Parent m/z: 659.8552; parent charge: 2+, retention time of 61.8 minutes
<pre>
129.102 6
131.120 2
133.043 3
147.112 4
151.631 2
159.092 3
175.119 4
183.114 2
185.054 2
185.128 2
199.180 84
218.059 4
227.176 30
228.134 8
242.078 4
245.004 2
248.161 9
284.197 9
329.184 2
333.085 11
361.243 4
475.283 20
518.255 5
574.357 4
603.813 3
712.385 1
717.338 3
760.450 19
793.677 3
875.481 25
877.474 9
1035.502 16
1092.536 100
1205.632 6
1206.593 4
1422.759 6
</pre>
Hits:
1) LLGC[Carbamidomethyl]DVSVNLTK (0.99)
PTMs: carbamidomethylation on C4 | Monoisotopic mass: 1317.6962 Da | Mass error: -0.3 ppm | Matched intensity: 88% | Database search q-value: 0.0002 | Protein match: Male fertility factor kl5 (kl-5, Q5LJN5) | Residues: 694-705 | Observed mass: 1317.696 Da
Fragment ions: y10 1092.536, a2 199.180, b2 227.176, y8 875.481, y4 475.283, y7 760.450, y9 1035.502, int. GC[Carbamidomethyl]D 333.085, y2 248.161, b3 284.197, int. NL 228.134, y11 1205.632, y1-H2O 129.102, y9++ 518.255, y5 574.357, int. GC[Carbamidomethyl] 218.059, y1 147.112, y3 361.243, imm(C(cam)) 133.043, int. NLT 329.184

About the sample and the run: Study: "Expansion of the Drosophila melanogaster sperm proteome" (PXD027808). Species of origin: Drosophila melanogaster. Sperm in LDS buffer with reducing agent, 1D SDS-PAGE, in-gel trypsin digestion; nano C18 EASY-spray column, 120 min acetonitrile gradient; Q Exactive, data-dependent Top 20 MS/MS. Sample conditions: strain: w1118; material: sperm from seminal vesicles; time: 7 days old; medium: cornmeal medium. The proteins were cleaved with trypsin. Which instrument? Q Exactive.